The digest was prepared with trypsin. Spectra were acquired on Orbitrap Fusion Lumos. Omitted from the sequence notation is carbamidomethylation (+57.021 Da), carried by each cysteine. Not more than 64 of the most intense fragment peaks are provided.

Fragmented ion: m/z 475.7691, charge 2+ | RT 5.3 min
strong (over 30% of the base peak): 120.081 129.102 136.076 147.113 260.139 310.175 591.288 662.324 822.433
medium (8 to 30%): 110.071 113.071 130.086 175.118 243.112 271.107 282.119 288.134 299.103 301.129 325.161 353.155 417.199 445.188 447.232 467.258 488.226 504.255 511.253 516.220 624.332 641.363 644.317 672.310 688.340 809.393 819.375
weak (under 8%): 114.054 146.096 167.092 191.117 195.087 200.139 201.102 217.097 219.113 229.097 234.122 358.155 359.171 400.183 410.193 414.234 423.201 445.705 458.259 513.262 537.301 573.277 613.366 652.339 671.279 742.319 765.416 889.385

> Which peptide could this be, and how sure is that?
KGLDNLYK
Estimated probability: 99%

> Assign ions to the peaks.
129.102 y1-H2O
130.086 y1-NH3
136.076 immonium Y
147.113 y1
310.175 y2
400.183 internal-GLDN
414.234 b4
467.258 p-NH3^2
511.253 b5-NH3
537.301 y4
613.366 a6
624.332 b6-NH3
641.363 b6
765.416 y6
822.433 y7

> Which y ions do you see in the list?
y1, y2, y4, y6 and y7.